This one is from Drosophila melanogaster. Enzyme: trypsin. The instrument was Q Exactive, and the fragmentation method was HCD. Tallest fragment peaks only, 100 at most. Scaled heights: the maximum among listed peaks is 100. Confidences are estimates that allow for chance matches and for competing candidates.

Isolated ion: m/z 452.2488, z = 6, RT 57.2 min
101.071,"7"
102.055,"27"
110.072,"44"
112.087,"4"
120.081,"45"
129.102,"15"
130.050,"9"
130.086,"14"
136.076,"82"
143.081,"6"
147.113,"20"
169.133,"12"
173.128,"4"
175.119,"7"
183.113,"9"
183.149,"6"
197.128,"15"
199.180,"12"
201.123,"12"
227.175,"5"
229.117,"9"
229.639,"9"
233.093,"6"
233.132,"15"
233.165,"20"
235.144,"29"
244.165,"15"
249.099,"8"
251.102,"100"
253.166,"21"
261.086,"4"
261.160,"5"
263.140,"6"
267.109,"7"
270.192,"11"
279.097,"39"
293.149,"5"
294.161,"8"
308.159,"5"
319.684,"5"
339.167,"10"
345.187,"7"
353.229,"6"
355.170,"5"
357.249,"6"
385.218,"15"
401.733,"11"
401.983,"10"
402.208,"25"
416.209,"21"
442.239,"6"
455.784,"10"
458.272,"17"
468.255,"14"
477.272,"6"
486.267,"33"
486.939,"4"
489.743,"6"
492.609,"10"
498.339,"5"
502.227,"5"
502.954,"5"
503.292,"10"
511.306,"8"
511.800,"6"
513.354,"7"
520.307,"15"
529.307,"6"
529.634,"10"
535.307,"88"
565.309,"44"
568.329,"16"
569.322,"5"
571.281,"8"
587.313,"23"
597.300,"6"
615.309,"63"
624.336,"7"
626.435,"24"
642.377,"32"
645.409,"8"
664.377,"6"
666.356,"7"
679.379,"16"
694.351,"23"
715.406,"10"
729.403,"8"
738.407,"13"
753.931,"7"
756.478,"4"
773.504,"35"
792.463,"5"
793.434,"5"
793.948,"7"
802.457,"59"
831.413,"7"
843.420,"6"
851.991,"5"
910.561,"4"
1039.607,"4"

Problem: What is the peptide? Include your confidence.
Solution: {"LRDTELDYVPVRPDEHFIRPIK": 0.99}

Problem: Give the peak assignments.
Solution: immonium E 102.055, immonium H 110.072, immonium R-NH3 112.087, immonium F 120.081, y1-H2O 129.102, y1-NH3 130.086, immonium Y 136.076, y1 147.113, internal VP-CO 169.133, internal VP 197.128, internal LD-CO 201.123, internal LD 229.117, internal FI-CO 233.165, internal YV-CO 235.144, internal EH-H2O 249.099, internal DY-CO 251.102, b2-NH3 253.166, internal FI 261.160, internal YV 263.140, internal EH 267.109, b2 270.192, internal DY 279.097, b5++ 308.159, internal PVR 353.229, y3 357.249, b3 385.218, y7++ 455.784, a4 458.272, b4-H2O 468.255, b4 486.267, internal RDTE 502.227, y12+++ 502.954, y8-H2O++ 511.306, y4 513.354, y8++ 520.307, y13+++ 535.307, internal PVRPD 565.309, y14+++ 568.329, a5 587.313, b5-H2O 597.300, b5 615.309, y5 626.435, internal PVRPDE 694.351, y12++ 753.931, y6-NH3 756.478, y6 773.504, y13-NH3++ 793.948, y13++ 802.457, b7 843.420, y14++ 851.991, y7 910.561, y8 1039.607

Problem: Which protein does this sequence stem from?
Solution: Protein panoramix (Panx, Q9W2H9), residues 275 to 296.

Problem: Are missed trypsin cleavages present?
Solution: Uncut after R2; total 1.

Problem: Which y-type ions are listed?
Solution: y1, y3, y4, y5, y6, y7, y8, y12, y13 and y14.